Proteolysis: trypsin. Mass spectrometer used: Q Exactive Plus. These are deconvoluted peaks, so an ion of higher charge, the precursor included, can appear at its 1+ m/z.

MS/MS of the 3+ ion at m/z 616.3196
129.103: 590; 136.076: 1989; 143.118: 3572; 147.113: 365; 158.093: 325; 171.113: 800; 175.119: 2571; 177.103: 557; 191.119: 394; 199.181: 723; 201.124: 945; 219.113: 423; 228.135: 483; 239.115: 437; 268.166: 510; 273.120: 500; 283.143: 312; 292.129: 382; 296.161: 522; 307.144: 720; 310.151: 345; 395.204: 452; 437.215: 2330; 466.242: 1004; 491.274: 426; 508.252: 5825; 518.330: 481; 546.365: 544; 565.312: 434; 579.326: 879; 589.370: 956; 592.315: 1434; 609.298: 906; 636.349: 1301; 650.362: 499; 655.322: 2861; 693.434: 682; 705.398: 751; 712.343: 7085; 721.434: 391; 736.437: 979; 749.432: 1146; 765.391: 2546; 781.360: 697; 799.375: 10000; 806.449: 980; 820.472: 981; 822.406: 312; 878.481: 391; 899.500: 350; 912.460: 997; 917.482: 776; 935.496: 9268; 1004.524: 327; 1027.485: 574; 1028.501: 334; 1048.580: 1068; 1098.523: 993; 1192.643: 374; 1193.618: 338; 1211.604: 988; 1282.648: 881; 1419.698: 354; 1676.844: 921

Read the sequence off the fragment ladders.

The uncharged mass of the precursor at m/z 616.3196 (3+) is 1845.937 Da.

We read the y series from the C-terminus, starting from water plus a proton (19.018):
y1 175.119: +156.101 = R
y3 437.215: +262.096 = possibly D + F, or M + M (order not shown)
y4 508.252: +71.037 = A
y5 655.322: +147.070 = F
y6 712.343: +57.021 = G
y7 799.375: +87.032 = S
y8 912.460: +113.085 = L/I
y9 1027.485: +115.025 = D
y10 1098.523: +71.038 = A
y11 1211.604: +113.081 = L/I
y12 1282.648: +71.044 = A
y13 1419.698: +137.050 = H
y(n) 1676.844: +257.146 = possibly E + K, or R + T (order not shown)
Delta mass, final y ion to intact peptide (MH+): 170.10 = possibly A + V, or G + L/I (order not shown)

b ladder (N-terminus first), start = proton (1.007):
b2 171.113: +170.106 = possibly A + V, or G + L/I (order not shown)
b3 228.135: +57.022 = G
b(n) 565.312: +337.177 = a stretch of undetermined residues
b(n) 636.349: +71.037 = A
b(n) 749.432: +113.083 = L/I
b(n) 820.472: +71.040 = A
b(n) 935.496: +115.024 = D
b(n) 1048.580: +113.084 = L/I
b(n) 1192.643: +144.063 = possibly G + S (order not shown)

From b 228.135, y 1419.698 and the neutral mass: 200.12 = possibly L/I + S, or T + V (order not shown)

These singly charged ions give only part of the sequence: [170.106]G[200.12]HALADLSGFA[262.096]R. L = Leu or Ile.

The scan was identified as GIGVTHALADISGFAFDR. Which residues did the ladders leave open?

Gap 170.106 -> GI (170.106)
Gap 200.12 -> VT (200.116)
Gap 262.096 -> FD (262.095)
The whole peptide comes to 1845.937 Da, against 1845.937 measured.

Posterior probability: 99%
What each peak is: y7 799.38 | b10 935.50 | y6 712.34 | y4 508.25 | a2 143.12 | y5 655.32 | y1 175.12 | y3 437.22 | b7 636.35 | b8 749.43 | b11 1048.58 | y8 912.46 | y10 1098.52 | y11 1211.60 | b9 820.47 | internal-VT 201.12 | y16 1676.84 | y12 1282.65 | b2 171.11 | b10-H2O 917.48 | y7-H2O 781.36 | y9 1027.49 | y2-NH3 273.12 | b3 228.14 | internal-GVTH 395.20 | internal-TH 239.12 | b6 565.31 | y3^2+ 219.11 | a8 721.43 | internal-SGF 292.13 | b13 1192.64 | y13 1419.70 | internal-THA 310.15 | y9 isotope 1028.50 | y1-NH3 158.09